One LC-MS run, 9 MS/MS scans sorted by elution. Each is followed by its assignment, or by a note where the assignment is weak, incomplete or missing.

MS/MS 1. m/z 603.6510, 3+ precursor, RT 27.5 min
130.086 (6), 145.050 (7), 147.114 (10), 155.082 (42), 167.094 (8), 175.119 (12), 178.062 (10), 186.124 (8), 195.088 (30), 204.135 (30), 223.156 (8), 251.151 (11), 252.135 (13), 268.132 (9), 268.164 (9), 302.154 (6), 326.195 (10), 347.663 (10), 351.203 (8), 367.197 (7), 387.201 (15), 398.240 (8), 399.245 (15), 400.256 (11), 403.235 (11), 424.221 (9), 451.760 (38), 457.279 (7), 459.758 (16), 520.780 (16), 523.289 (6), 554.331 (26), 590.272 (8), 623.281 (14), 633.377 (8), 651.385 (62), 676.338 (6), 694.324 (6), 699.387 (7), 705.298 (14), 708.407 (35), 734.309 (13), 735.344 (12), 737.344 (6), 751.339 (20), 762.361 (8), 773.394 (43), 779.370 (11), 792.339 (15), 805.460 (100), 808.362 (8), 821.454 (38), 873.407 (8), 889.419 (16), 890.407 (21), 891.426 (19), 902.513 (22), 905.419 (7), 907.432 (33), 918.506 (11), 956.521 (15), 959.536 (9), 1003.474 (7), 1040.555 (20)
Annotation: 147.114: y1 +K, 204.135: y2 +G, 400.256: y4 +PV, 457.279: y5 +G, 554.331: y6 +P, 651.385: y7 +P, 326.195: y7++, 708.407: y8 +G, 805.460: y9 +P, 403.235: y9++, 902.513: y10 +P, 451.760: y10++, 959.536: y11 +G, 367.197: b4, 424.221: b5 +G, 779.370: b9, 907.432: b11 +AG, 130.086: y1-NH3, 186.124: y2-H2O, 889.419: b11-H2O, 890.407: b11-NH3, 155.082: int. GP, 252.135: int. GPP, 268.132: int. GPP[+15.9949], 351.203: int. PGPV
Leading candidate: VGPP[+15.9949]GPSGNAGPPGPPGPVGK
P(correct): 60%
Close rivals: VGP[+15.9949]PGPSGNAGPPGPPGPVGK (prob. 5%); something else (prob. 35%)
The peaks do not settle the modification site.

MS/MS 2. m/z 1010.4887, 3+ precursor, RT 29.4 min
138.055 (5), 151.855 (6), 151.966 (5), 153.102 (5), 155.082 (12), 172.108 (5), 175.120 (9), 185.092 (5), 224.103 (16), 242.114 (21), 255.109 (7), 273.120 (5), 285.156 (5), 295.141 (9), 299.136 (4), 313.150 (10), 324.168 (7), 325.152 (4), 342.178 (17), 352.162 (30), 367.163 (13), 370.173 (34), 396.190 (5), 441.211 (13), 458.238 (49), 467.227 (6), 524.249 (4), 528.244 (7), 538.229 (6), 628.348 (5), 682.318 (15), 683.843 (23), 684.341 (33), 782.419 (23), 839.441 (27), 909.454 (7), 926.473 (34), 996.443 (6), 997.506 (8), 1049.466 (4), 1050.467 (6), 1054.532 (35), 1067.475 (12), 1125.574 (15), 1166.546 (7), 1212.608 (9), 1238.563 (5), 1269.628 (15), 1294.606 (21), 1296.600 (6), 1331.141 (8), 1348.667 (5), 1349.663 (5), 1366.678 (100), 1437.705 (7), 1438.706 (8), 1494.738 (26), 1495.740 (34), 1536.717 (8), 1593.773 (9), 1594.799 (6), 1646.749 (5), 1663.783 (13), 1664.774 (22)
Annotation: 175.120: y1 +R, 458.238: y4 +PGE, 628.348: y6 +GL, 782.419: y8 +PG, 839.441: y9 +G, 926.473: y10 +S, 997.506: y11 +A, 1054.532: y12 +G, 1125.574: y13 +A, 1212.608: y14 +S, 1269.628: y15 +G, 1366.678: y16 +P, 683.843: y16++, 1437.705: y17 +A, 1494.738: y18 +G, 155.082: b2 +GP, 242.114: b3 +S, 299.136: b4 +G, 370.173: b5 +A, 467.227: b6 +P, 524.249: b7 +G, 1663.783: b20, 441.211: y4-NH3, 909.454: y10-NH3, 1348.667: y16-H2O, 1349.663: y16-NH3, 224.103: b3-H2O, 352.162: b5-H2O, 1646.749: b20-NH3, 342.178: a5, 185.092: int. PS, 273.120: int. GSAG, 285.156: int. GAVG, 313.150: int. PSGA, 528.244: int. P[+15.9949]DGNK, 684.341: y16++ isotope, 1438.706: y17 isotope, 1495.740: y18 isotope, 1664.774: b20 isotope
Leading candidate: GPSGAPGP[+15.9949]DGNKGEAGAVGAPGSAGASGPGGLPGER
P(correct): 35%
Close rivals: GPSGAP[+15.9949]GPDGNKGEAGAVGAPGSAGASGPGGLPGER (prob. 20%); something else (prob. 45%)
The peaks do not settle the modification site.

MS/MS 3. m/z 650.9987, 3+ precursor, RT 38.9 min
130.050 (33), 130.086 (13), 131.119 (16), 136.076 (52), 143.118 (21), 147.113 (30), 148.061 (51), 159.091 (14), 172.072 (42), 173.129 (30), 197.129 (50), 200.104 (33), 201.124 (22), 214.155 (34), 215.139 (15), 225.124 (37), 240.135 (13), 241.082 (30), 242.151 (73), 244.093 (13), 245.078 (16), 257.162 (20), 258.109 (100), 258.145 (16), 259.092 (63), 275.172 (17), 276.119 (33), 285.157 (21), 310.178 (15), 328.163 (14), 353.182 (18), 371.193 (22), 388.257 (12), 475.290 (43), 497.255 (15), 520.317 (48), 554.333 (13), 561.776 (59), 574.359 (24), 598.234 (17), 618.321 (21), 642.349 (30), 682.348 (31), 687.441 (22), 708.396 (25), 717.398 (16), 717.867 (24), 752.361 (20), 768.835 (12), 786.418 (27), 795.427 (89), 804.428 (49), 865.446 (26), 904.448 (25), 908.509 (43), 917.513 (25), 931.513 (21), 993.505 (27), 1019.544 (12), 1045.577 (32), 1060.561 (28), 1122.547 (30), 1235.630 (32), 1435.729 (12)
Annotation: 148.061: y1 +E, 276.119: y2 +Q, 752.361: b6, 865.446: b7 +I, 993.505: b8 +Q, 497.255: b8++, 1122.547: b9 +E, 561.776: b9++, 1235.630: b10 +L, 618.321: b10++, 682.348: b11++ +Q, 717.867: b12++ +A, 130.050: y1-H2O, 258.109: y2-H2O, 259.092: y2-NH3, 371.193: y3-H2O, 328.163: int. QAQ
Leading candidate: KLHDEEIQELQAQIQE
P(correct): 99%
Close rivals: none found
Modifications: none | Order taken from the database: K1-E6, Q13-I14

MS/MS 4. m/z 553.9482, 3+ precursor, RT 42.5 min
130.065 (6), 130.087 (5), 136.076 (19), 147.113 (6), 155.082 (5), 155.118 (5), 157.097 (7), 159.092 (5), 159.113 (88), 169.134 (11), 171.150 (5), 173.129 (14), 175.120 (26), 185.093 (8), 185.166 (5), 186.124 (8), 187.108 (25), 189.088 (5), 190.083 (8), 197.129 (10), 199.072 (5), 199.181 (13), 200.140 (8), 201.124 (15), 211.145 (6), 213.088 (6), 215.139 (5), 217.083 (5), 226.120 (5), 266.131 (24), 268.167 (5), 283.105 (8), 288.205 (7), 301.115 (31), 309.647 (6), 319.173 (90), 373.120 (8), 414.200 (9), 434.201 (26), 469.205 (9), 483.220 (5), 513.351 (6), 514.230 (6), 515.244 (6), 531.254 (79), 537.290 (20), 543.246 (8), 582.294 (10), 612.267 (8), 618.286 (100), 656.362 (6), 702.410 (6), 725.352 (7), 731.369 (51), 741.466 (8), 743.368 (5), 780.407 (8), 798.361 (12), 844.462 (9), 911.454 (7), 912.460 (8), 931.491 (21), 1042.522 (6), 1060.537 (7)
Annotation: 175.120: y1 +R, 319.173: y3 +GS, 434.201: y4 +D, 531.254: y5 +P, 266.131: y5++, 618.286: y6 +S, 309.647: y6++, 731.369: y7 +I, 844.462: y8 +L, 931.491: y9 +S, 1060.537: y10 +E, 187.108: b2 +SV, 514.230: y5-NH3, 469.205: b5-H2O, 582.294: b6-H2O, 798.361: b8-H2O, 911.454: b9-H2O, 159.113: a2, 157.097: int. SP-CO, 173.129: int. SL-CO, 185.093: int. SP, 189.088: int. ES-CO, 199.072: int. ES-H2O, 201.124: int. SL, 213.088: int. PD, 217.083: int. ES, 301.115: int. N[+0.9840]GQ, 414.200: int. N[+0.9840]GQI
Leading candidate: SVN[+0.9840]GQIESLISPDGSR
P(correct): 98%
Close rivals: none found
Modifications: deamidation on N3 | Order taken from the database: S1-V2, N3-I6, G14-S15

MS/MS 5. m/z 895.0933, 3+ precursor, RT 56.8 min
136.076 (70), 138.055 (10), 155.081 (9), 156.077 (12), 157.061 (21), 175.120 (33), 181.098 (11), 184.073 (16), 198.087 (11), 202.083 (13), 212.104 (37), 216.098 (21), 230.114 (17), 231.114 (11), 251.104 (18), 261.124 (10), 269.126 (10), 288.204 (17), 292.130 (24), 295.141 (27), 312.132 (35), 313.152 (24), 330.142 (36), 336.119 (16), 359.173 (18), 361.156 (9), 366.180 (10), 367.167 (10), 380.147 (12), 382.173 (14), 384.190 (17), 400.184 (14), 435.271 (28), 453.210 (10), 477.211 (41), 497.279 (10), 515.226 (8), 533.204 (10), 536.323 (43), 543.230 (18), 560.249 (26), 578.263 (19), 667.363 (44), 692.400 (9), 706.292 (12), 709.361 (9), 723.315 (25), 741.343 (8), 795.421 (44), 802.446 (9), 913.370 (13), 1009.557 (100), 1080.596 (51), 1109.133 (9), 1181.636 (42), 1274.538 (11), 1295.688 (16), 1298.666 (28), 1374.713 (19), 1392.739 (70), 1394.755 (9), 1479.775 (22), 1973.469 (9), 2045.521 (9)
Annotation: 175.120: y1 +R, 288.204: y2 +L, 435.271: y3 +F, 536.323: y4 +T, 667.363: y5 +M, 795.421: y6 +Q, 1009.557: y8 +IT, 1080.596: y9 +A, 1181.636: y10 +T, 1295.688: y11 +N, 1392.739: y12 +P, 1479.775: y13 +S, 202.083: b2 +[+57.0215]-GS, 330.142: b3 +Q, 477.211: b4 +F, 578.263: b5 +T, 913.370: b8 +YGD, 1374.713: y12-H2O, 184.073: b2-H2O, 312.132: b3-H2O, 560.249: b5-H2O, 723.315: b6-H2O, 198.087: int. SQ-H2O, 212.104: int. PN, 216.098: int. SQ, 230.114: int. TQ, 292.130: int. YQ, 295.141: int. QSP-H2O, 313.152: int. QSP, 336.119: int. YGD, 361.156: int. TQM, 384.190: int. PNTA, 400.184: int. SPNT, 136.076: Imm-Y
Leading candidate: [+57.0215]-GSQFTYGDYQSPNTAITQMTFLR
P(correct): 75%
Close rivals: something else (prob. 25%)

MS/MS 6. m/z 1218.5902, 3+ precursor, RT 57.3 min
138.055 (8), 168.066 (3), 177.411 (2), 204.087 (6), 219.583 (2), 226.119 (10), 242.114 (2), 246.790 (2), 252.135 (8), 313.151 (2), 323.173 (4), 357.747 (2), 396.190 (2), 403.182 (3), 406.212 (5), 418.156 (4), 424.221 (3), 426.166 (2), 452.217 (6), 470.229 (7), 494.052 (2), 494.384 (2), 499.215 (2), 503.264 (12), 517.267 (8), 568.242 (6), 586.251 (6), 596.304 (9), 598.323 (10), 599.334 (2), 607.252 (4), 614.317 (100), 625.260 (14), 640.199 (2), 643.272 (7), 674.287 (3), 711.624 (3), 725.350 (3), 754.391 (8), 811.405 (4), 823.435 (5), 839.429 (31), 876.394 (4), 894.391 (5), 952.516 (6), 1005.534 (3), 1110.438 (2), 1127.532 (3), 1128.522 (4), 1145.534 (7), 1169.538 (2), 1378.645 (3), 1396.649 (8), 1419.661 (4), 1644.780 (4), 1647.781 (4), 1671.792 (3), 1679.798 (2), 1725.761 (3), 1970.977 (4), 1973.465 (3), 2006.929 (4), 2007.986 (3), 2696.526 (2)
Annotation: 517.267: y4, 614.317: y5 +P, 839.429: y7 +PQ, 952.516: y8 +L, 2006.929: y18, 418.156: b5, 586.251: b7 +PA, 643.272: b8 +G, 894.391: b11 +PPG, 1145.534: b14 +PPG, 1396.649: b17 +PPG, 1647.781: b20 +PPG, 596.304: y5-H2O, 725.350: y6-NH3, 568.242: b7-H2O, 625.260: b8-H2O, 876.394: b11-H2O, 1127.532: b14-H2O, 1378.645: b17-H2O, 226.119: int. PQ, 242.114: int. P[+15.9949]Q, 252.135: int. GPP, 313.151: int. SGPA, 323.173: int. PQP, 396.190: int. PPSGG, 406.212: int. PGPPG, 426.166: int. YDF, 503.264: int. PPGPPG
Leading candidate: TGDSGPAGPPGPPGPPGPPGPPSGGYDFSFLPQPP[+15.9949]QEK
P(correct): 30%
Close rivals: something else (prob. 70%)

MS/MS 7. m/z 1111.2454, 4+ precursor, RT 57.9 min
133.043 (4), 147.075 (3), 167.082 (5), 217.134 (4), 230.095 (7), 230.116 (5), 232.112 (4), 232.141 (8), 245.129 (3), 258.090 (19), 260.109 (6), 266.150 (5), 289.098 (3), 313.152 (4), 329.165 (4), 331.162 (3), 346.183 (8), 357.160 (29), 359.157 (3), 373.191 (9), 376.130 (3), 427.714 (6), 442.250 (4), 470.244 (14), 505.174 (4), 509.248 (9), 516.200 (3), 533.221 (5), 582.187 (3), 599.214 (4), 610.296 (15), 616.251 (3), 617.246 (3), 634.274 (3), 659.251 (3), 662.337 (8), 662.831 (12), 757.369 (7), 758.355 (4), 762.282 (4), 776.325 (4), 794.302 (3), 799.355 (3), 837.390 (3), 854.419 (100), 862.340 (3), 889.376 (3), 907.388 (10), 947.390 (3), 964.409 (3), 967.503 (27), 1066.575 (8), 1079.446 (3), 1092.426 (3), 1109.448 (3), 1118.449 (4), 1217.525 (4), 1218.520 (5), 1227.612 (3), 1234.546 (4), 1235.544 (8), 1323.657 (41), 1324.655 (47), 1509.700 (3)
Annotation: 232.141: y2 +GR, 346.183: y3 +N, 509.248: y4 +Y, 610.296: y5 +T, 757.369: y6 +F, 854.419: y7 +P, 427.714: y7++, 967.503: y8 +L, 1066.575: y9 +V, 1323.657: y11 +PC[+57.0215], 662.337: y11++, 1509.700: y13 +GE, 260.109: b2 +QM, 373.191: b3 +L, 533.221: b4 +C[+57.0215], 634.274: b5 +T, 794.302: b6 +C[+57.0215], 907.388: b7 +L, 964.409: b8 +G, 1079.446: b9 +N[+0.9840], 1235.544: b11 +GV, 837.390: y7-NH3, 516.200: b4-NH3, 616.251: b5-H2O, 617.246: b5-NH3, 889.376: b7-H2O, 947.390: b8-NH3, 1118.449: b10-H2O, 1217.525: b11-H2O, 232.112: a2, 217.134: int. PF-CO, 230.095: int. PC[+57.0215]-CO, 230.116: int. TQ, 245.129: int. PF, 258.090: int. PC[+57.0215], 289.098: int. C[+57.0215]Q, 313.152: int. TQT-H2O, 331.162: int. TQT, 357.160: int. PC[+57.0215]V, 359.157: int. QET, 376.130: int. SC[+57.0215]Q, 470.244: int. PC[+57.0215]VL, 505.174: int. SC[+57.0215]QE, 133.043: Imm-C(cam), 1218.520: b11-H2O isotope, 1324.655: y11 isotope
Leading candidate: QMLC[+57.0215]TC[+57.0215]LGN[+0.9840]GVSC[+57.0215]QETAVTQTYGGNSNGEPC[+57.0215]VLPFTYNGR
P(correct): 40%
Close rivals: QMLC[+57.0215]TC[+57.0215]LGNGVSC[+57.0215]QETAVTQTYGGNSN[+0.9840]GEPC[+57.0215]VLPFTYNGR (prob. 25%); QMLC[+57.0215]TC[+57.0215]LGNGVSC[+57.0215]QETAVTQTYGGNSNGEPC[+57.0215]VLPFTYNGR picked at isotope +1 (prob. 10%); QMLC[+57.0215]TC[+57.0215]LGNGVSC[+57.0215]QETAVTQTYGGN[+0.9840]SNGEPC[+57.0215]VLPFTYNGR (prob. 5%); something else (prob. 20%)

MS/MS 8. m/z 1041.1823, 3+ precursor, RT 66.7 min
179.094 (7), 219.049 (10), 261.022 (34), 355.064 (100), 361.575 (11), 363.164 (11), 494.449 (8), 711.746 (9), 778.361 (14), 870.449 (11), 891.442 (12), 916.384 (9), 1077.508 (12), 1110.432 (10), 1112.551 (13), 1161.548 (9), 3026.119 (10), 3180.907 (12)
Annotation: 778.361: y6, 891.442: y7 +L, 1077.508: y8 +W, 1161.548: y22++, 870.449: b10
Leading candidate: VLGC[+57.0215]GGALAAPGGAFFGEGTGPVWLSELNC[+57.0215]R picked at isotope +1
P(correct): 60%
Close rivals: something else (prob. 40%)

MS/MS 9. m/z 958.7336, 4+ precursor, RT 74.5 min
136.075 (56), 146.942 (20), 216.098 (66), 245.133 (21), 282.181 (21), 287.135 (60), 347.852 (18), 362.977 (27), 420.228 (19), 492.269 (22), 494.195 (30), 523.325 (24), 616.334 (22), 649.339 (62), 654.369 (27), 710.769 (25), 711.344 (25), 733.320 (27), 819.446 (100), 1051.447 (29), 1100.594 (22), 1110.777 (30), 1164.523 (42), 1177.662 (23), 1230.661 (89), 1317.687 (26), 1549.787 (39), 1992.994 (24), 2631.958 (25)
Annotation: 420.228: y3 +C[+57.0215]IK, 649.339: y6 +GTA, 819.446: y8 +GL, 1230.661: y13, 1317.687: y14 +S, 1549.787: y16 +MT, 216.098: b2 +SQ, 287.135: b3 +A, 733.320: b7, 1051.447: b10 +FGN, 1164.523: b11 +I, 245.133: int. ML, 282.181: int. PLA, 523.325: int. PLALQ, 654.369: int. PLALQM, 136.075: Imm-Y
Leading candidate: SQAPEGYFGNIYSTPLALQMLMTSPASGVGLGTAC[+57.0215]IK picked at isotope +1
P(correct): 90%
Close rivals: none found
Modifications: carbamidomethylation on C35 | Order taken from the database: S1-Q2, P4-Y7, F8-N10, Y12-L21, M22-T23, P25-V29, G30-L31, G32-A34, C35-K37

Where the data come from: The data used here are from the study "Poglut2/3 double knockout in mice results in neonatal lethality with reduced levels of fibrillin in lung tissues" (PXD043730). The sample was obtained from Mus musculus. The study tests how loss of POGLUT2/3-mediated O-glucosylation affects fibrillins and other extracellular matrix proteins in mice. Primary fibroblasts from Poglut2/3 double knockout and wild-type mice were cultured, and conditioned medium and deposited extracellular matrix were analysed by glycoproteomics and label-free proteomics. Protein digestion was performed with trypsin. Run on Q Exactive, fragmented with HCD.